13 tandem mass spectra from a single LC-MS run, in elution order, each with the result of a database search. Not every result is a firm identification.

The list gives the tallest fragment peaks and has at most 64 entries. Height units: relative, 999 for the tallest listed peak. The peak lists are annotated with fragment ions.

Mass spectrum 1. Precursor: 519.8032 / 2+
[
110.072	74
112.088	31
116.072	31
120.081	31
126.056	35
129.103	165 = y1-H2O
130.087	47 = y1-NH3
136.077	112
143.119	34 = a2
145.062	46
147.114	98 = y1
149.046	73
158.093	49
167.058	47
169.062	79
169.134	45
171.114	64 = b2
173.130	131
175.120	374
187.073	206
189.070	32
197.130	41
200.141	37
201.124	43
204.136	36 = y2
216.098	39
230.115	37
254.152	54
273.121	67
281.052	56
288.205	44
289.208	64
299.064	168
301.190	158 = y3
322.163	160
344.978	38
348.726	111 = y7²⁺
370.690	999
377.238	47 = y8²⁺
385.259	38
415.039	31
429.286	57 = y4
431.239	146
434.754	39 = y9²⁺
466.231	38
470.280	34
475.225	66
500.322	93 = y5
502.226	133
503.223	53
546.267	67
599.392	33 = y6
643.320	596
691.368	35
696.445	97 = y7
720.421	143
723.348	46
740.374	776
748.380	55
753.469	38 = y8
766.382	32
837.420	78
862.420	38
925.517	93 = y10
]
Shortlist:
1) LGN(deam)GPVAKPGK (confidence 0.99)
Modified residues: deamidation on N3 | Chemical formula: C46H79N13O14 | Intensity explained: 18% | Protein match: FK506-binding protein (FKBP45, Q4JI71) | Stretches of unproven order: none

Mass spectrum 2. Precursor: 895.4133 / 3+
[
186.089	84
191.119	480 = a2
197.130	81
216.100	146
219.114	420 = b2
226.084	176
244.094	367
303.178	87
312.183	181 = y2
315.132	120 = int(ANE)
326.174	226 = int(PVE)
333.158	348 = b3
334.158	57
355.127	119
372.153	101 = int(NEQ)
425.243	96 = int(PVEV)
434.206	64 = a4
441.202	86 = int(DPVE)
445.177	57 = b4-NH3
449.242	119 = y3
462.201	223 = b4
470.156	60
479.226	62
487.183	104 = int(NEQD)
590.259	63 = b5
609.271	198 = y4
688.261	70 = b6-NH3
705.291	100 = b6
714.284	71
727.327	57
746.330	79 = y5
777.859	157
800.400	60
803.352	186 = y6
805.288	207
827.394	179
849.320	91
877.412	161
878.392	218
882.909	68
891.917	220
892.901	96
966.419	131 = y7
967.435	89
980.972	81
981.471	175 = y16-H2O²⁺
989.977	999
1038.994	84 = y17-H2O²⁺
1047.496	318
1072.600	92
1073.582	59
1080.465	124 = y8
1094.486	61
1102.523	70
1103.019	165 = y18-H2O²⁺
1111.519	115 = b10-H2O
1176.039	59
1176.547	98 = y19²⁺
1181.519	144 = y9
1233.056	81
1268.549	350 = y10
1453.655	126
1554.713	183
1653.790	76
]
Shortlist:
1) FANEQDPVEVTK(cm)STNYGHC(cam)HHR (confidence 0.35)
2) another sequence or form (confidence 0.65)

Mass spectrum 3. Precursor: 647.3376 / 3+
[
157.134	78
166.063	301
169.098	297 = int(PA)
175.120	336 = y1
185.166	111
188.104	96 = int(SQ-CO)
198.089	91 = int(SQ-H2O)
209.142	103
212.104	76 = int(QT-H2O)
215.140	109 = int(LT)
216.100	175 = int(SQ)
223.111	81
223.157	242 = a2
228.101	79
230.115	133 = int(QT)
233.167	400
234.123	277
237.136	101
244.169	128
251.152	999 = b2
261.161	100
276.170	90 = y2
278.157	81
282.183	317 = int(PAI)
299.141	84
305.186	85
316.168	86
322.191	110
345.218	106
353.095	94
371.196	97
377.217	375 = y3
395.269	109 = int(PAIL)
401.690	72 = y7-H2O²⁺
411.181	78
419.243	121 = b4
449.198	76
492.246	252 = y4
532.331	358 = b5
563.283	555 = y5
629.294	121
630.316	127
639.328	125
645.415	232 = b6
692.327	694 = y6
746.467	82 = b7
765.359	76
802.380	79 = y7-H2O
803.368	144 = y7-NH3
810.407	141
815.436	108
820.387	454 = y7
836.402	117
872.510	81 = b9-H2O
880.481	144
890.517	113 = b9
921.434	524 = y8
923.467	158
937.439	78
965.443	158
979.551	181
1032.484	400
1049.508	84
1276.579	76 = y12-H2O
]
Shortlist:
1) LHPAILTGSQTQEADTTR as its M+1 isotope (confidence 0.99)
Modified residues: none | Chemical formula: C81H135N25O30 | Intensity explained: 61% | Protein match: Hamartin (A0A8R2M171) | Stretches of unproven order: L1-H2, P3-A4, G8-S9

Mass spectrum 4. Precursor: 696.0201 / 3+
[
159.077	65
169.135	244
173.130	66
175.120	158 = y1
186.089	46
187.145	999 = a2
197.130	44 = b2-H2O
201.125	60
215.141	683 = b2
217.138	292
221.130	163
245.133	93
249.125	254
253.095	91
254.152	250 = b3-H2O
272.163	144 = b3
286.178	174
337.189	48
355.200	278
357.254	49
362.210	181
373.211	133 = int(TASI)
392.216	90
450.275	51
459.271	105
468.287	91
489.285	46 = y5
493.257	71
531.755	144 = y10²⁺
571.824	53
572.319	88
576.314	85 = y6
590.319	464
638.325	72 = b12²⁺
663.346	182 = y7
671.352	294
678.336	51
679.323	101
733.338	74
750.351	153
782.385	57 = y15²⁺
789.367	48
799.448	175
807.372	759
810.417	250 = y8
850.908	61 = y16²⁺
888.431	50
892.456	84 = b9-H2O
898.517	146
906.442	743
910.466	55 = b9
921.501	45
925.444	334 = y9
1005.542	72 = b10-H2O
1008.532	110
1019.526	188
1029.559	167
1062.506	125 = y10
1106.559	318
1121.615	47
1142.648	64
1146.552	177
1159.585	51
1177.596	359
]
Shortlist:
1) LTGLHETASIHDFSSGVASR as its M+1 isotope (confidence 0.99)
Modified residues: none | Chemical formula: C89H141N27O31 | Intensity explained: 35% | Protein match: Glutamine synthetase (A0A8R2AKB4) | Stretches of unproven order: L1-T2, E6-S9, G16-S19

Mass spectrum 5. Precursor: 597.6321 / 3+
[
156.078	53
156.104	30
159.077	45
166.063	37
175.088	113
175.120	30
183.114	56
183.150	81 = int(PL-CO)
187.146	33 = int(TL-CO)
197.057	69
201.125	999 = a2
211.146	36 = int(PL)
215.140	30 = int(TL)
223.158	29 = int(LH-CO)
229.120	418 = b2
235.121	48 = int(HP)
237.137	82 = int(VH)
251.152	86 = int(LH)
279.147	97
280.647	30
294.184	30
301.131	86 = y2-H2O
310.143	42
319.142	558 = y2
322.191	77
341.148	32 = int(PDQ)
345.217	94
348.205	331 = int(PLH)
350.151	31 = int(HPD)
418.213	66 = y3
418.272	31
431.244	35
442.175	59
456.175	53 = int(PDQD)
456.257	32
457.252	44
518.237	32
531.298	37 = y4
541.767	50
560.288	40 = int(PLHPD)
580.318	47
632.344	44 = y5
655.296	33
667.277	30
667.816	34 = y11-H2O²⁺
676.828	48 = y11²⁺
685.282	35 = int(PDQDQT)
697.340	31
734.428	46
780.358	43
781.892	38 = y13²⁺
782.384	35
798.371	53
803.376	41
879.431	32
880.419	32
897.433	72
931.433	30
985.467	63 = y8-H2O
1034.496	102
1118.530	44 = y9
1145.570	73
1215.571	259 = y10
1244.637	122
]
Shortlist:
1) VEPLHPDQDQTLVHY (confidence 0.99)
Modified residues: none | Chemical formula: C80H119N21O26 | Intensity explained: 66% | Cleavage: one end was not made by the enzyme | Stretches of unproven order: V1-E2, P3-L4, D7-Q10, H14-Y15

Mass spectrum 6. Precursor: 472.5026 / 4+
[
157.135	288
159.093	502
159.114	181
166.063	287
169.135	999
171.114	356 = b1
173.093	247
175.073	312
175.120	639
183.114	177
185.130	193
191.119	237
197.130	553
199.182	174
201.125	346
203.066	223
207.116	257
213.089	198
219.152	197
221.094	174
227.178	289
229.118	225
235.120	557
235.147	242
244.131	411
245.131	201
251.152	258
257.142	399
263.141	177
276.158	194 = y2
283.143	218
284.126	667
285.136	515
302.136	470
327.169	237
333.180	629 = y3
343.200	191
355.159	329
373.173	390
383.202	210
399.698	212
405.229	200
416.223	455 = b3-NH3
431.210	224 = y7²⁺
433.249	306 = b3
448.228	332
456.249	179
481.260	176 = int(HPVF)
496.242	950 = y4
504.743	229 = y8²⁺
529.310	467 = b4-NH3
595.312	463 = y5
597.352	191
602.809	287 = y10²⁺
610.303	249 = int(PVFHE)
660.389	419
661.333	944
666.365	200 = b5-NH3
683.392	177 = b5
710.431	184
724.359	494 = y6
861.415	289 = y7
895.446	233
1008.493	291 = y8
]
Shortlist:
1) (ac)-KYVLHPVFHEVYGEK (confidence 0.85)
2) another sequence or form (confidence 0.15)
Modified residues: acetylation on the N-terminus | Chemical formula: C91H131N21O23 | Intensity explained: 30% | Protein match: Transferrin (692564, O97158) | Stretches of unproven order: Y2-V3, L4-H5, P6-V7, E14-K15

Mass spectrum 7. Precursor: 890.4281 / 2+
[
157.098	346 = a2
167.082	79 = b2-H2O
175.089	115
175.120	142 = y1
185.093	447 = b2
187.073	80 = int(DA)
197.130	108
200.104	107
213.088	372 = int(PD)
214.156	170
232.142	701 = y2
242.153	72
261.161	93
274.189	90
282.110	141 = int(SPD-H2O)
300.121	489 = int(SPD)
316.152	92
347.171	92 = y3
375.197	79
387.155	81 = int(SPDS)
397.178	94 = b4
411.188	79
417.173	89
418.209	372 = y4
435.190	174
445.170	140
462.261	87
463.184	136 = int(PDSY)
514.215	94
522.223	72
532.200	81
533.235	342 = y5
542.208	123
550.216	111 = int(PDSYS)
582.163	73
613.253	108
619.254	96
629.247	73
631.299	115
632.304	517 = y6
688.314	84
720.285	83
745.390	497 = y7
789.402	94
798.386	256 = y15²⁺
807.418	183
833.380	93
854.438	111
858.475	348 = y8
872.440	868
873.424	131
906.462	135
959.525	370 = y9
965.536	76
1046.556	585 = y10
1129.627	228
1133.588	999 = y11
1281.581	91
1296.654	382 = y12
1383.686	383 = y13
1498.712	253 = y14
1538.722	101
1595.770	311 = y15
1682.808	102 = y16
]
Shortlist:
1) PSPDSYSSTLIVDADGR (confidence 0.99)
Modified residues: none | Chemical formula: C75H118N20O30 | Intensity explained: 66% | Cleavage: one end was not made by the enzyme | Stretches of unproven order: none

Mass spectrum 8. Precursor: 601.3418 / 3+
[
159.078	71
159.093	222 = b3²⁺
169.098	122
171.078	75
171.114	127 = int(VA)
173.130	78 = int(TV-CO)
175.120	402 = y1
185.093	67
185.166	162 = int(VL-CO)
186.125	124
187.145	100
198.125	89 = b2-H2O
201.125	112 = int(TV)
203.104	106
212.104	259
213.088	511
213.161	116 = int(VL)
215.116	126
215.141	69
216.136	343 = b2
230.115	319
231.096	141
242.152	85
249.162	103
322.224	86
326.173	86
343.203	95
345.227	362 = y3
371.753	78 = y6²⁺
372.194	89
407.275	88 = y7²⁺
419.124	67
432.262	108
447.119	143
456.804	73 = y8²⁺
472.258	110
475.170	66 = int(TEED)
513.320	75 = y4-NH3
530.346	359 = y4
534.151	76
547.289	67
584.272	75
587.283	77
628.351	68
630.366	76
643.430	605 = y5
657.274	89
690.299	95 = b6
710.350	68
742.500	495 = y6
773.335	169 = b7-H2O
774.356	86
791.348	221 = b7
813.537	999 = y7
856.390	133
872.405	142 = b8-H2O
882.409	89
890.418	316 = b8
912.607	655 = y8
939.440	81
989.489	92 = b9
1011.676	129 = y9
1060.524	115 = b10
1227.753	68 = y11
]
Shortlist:
1) SKTEEDTVVAVLK(cam)GIR (confidence 0.75)
2) another sequence or form (confidence 0.25)

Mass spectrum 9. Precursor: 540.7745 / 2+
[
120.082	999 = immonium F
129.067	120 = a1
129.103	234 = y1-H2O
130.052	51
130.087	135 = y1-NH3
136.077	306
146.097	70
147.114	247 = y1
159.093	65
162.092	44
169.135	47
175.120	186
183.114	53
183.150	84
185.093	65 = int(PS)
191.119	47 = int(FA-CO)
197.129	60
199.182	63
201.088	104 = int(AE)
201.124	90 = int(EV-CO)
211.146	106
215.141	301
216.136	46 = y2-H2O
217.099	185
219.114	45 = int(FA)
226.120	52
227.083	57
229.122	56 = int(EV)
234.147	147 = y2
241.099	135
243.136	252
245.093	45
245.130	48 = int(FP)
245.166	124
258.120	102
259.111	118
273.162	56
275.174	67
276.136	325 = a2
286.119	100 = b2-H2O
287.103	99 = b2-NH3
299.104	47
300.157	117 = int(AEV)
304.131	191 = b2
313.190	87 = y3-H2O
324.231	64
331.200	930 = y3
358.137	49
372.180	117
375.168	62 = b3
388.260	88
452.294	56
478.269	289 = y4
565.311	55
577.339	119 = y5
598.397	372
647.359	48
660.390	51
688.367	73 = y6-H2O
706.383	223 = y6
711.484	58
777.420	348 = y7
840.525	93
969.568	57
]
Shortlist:
1) (ac)-NFAEVFPSK (confidence 0.80)
2) another sequence or form (confidence 0.20)

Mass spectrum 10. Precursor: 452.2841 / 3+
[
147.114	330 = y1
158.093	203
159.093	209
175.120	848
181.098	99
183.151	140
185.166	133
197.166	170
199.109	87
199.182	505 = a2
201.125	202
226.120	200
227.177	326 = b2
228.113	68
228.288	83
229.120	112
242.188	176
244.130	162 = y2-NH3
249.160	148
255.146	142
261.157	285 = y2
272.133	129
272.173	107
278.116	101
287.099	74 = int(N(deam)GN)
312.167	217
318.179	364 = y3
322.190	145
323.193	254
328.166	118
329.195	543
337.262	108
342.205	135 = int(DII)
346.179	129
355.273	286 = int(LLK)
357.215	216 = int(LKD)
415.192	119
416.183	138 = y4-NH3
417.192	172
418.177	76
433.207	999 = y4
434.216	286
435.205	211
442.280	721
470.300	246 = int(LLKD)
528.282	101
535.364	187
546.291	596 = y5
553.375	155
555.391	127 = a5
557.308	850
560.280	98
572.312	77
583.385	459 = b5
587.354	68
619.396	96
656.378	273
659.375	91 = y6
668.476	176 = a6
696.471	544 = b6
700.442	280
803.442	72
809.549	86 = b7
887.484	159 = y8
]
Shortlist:
1) LLLKDIILN(deam)GNK (confidence 0.98)
Modified residues: deamidation on N9 | Chemical formula: C62H111N15O18 | Intensity explained: 42% | Protein match: G-protein coupled receptors family 2 profile 2 domain-containing protein (A0A8R2ALP7) | Stretches of unproven order: L3-K4

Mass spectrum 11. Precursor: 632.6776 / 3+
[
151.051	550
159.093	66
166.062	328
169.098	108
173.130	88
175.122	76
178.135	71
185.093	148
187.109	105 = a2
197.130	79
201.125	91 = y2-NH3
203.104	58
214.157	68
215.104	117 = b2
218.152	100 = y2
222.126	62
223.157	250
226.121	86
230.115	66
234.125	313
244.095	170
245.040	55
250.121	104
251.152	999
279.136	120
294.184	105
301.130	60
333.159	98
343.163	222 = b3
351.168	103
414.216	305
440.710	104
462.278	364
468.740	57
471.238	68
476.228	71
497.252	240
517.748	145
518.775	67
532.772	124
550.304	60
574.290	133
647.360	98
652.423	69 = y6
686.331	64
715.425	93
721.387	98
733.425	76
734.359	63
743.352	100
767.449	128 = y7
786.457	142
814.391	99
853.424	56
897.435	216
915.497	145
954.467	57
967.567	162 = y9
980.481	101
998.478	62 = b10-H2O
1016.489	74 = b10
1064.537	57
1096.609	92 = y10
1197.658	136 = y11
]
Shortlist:
1) VN(deam)QIGSVTESIDAHLLAK (confidence 0.98)
Modified residues: deamidation on N2 | Chemical formula: C82H138N22O29 | Intensity explained: 15% | Stretches of unproven order: V1-N2, I4-V7, A13-L16, A17-K18

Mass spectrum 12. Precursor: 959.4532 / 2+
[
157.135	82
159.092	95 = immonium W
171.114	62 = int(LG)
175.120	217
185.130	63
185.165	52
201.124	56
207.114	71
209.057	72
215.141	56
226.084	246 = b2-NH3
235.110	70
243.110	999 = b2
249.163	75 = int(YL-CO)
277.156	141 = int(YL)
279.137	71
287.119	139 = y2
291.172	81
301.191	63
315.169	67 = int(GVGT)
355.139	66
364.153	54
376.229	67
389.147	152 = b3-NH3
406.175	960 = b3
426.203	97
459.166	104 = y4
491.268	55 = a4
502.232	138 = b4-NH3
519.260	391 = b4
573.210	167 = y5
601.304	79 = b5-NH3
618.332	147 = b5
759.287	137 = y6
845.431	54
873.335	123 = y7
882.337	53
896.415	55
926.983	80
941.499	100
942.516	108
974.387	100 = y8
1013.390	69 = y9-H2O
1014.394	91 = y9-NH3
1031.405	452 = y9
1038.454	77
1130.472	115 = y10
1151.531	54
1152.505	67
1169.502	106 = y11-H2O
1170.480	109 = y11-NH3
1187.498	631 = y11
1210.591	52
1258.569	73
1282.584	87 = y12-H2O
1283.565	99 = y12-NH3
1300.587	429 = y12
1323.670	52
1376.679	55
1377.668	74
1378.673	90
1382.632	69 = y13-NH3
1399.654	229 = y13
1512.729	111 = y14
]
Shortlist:
1) NQYLVLGVGTNWNGDHM (confidence 0.99)
Modified residues: none | Chemical formula: C84H124N24O26S | Intensity explained: 75% | Cleavage: one end was not made by the enzyme | Stretches of unproven order: N1-Q2, G14-D15, H16-M17

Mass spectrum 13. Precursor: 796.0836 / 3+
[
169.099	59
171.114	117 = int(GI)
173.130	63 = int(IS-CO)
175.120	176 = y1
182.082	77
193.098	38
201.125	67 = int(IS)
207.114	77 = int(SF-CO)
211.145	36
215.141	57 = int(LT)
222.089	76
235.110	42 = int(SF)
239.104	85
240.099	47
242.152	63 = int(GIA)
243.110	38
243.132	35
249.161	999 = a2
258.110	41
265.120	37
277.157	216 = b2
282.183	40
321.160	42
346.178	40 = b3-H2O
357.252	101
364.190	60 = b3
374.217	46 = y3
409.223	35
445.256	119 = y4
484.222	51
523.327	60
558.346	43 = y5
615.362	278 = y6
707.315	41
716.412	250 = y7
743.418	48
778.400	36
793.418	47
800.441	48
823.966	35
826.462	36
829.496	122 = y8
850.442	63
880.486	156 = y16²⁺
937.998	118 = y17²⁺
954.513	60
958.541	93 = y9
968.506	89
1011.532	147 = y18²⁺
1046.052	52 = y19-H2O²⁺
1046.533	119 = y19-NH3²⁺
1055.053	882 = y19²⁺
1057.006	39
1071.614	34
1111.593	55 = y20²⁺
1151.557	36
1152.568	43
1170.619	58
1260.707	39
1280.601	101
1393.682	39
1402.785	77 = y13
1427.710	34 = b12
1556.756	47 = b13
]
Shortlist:
1) YISFDNSRPSFLELTGIAAQR as its M+1 isotope (confidence 0.99)
Modified residues: none | Chemical formula: C107H165N29O33 | Intensity explained: 72% | Protein match: Nuclear pore complex protein Nup154 (A0A8R2LXZ4) | Stretches of unproven order: N6-R8, P9-L12, A19-Q20

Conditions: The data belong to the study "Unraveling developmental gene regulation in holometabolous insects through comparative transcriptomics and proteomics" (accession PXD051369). Sample organism: Bombyx mori. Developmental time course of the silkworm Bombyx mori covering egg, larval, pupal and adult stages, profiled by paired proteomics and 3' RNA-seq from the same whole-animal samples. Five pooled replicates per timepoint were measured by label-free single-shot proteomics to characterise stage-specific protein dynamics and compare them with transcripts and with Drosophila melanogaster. The sample: material: whole animal; time: egg, freshly laid (white); stage: egg. Protease used: trypsin. Mass spectrometer: Orbitrap Exploris 480. Fragmentation method: HCD.